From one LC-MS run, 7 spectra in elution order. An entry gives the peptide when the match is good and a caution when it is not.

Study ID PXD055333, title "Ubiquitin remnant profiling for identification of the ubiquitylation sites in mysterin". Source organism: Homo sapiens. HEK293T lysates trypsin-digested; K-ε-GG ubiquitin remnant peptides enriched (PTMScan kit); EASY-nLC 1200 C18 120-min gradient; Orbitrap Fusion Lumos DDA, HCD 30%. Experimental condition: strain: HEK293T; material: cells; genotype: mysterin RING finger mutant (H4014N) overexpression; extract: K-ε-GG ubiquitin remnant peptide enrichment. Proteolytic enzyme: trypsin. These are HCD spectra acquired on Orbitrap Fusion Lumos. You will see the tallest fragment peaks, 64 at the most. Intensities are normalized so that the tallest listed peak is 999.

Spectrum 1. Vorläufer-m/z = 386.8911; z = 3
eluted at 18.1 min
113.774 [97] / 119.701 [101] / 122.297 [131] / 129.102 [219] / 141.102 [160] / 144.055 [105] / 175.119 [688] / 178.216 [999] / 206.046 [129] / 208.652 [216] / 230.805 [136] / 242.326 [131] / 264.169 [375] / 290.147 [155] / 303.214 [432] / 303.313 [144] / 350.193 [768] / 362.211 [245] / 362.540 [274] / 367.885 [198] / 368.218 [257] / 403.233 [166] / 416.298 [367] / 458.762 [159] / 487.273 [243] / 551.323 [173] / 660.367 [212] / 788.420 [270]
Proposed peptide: K(gg)KQDELKR
Est. probability: 60%
Could also be: KK(gg)QDELKR, 40%
From protein: ATP synthase F(0) complex subunit e, mitochondrial (ATP5ME, P56385)
Protein's organism: Homo sapiens
Fragment ions for the first candidate:
- 175.12: y1
- 208.65: y3 2+
- 264.17: y4-H2O 2+
- 303.21: y2
- 416.30: y3
- 458.76: y7 2+
- 660.37: y5
- 788.42: y6

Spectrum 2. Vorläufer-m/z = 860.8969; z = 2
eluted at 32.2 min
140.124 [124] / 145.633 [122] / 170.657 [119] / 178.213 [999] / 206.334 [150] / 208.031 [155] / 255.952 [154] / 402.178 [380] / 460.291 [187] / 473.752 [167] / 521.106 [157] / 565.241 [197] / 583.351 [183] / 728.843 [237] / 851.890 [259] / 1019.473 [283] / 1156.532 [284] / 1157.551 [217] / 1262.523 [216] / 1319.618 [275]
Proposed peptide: TYHYHC(cam)GVQDK(gg)AK
Est. probability: 75%
Could also be: TYHYHC(cam)GVQDKAK(gg), 10%
From protein: PHD finger protein 6 (PHF6, Q8IWS0)
Protein's organism: Homo sapiens
Fragment ions for the first candidate:
- 402.18: b3
- 460.29: y3
- 565.24: b4
- 728.84: y11 2+
- 851.89: precursor-H2O 2+
- 1319.62: y10

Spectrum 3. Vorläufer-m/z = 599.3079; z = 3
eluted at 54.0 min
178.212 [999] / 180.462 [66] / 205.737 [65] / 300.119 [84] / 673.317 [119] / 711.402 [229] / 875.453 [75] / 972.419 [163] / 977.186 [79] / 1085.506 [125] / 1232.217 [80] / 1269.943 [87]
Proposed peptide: TK(gg)AEEPSDLIGPEAPK
Est. probability: 60%
Could also be: nothing close
Fragment ions:
- 300.12: internal PSD
- 673.32: b5
- 711.40: y7
- 972.42: b8
- 1085.51: b9

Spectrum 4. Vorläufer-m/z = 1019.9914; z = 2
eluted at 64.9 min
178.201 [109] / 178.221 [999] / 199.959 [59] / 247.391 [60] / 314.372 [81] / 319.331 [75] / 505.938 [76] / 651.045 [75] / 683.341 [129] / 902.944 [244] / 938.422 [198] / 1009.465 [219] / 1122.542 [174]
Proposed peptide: FSPDDK(gg)LLASC(cam)SADGTLK
Est. probability: 60%
Could also be: nothing close
Fragment ions:
- 683.34: internal PDDK(gg)L
- 902.94: y16 2+
- 938.42: y9
- 1009.47: y10
- 1122.54: y11

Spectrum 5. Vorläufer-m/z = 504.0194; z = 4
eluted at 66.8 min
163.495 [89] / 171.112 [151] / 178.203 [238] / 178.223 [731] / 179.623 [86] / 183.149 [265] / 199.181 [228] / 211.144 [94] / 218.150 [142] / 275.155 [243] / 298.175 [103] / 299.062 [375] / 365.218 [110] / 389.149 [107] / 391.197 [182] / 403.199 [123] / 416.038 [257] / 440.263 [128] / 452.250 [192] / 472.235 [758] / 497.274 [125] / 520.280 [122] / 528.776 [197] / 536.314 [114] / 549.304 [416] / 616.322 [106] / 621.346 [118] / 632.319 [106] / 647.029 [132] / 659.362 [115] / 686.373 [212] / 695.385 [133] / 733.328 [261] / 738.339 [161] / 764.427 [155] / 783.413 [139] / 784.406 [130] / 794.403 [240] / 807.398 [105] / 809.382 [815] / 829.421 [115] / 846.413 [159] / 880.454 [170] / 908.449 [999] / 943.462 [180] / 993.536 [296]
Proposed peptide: LGDNK(gg)GIAHPISFPSFAK
Est. probability: 90%
Could also be: nothing close
Chemical formula: C92H141N25O26
Intensity explained: 20%
From protein: E3 SUMO-protein ligase ZNF451 (ZNF451, Q9Y4E5)
Protein's organism: Homo sapiens
Fragment ions:
- 171.11: b2
- 218.15: y2
- 275.16: y5 2+
- 298.18: internal PIS
- 365.22: y3
- 403.20: internal PSFA
- 452.25: y4
- 497.27: y9 2+
- 549.30: y5
- 686.37: y13 2+
- 993.54: y9

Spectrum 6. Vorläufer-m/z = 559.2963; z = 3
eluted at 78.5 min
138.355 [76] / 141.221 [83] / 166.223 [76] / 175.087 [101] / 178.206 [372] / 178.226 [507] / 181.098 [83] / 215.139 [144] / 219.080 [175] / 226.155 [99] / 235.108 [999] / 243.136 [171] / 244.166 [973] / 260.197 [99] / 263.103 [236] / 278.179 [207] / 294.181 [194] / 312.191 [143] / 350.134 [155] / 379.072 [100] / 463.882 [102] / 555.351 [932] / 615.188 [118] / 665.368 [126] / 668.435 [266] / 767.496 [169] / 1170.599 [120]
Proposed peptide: DFSMADK(gg)VLPTIPK
Est. probability: 90%
Could also be: nothing close
Chemical formula: C75H122N18O23S
Intensity explained: 69%
From protein: Coatomer subunit beta' (COPB2, P35606)
Protein's organism: Homo sapiens
Fragment ions:
- 215.14: internal TI
- 219.08: internal SM
- 226.16: y2-H2O
- 235.11: a2
- 244.17: y2
- 263.10: b2
- 278.18: y5 2+
- 294.18: internal LPT-H2O
- 312.19: internal LPT
- 350.13: b3
- 555.35: y5
- 668.44: y6
- 767.50: y7

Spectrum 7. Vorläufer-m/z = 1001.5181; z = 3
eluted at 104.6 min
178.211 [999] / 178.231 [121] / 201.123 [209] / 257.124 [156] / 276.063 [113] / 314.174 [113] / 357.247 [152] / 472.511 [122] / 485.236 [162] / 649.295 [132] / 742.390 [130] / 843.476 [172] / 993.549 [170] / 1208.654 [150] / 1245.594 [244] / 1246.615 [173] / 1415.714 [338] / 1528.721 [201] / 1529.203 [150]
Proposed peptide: DLQQYVSVVVLDEVGLAEDSPK(gg)M(ox)PLK
Est. probability: 60%
Could also be: nothing close
Fragment ions:
- 201.12: a2
- 357.25: y3
- 485.24: b4
- 843.48: y6
- 1245.59: y10
- 1415.71: y12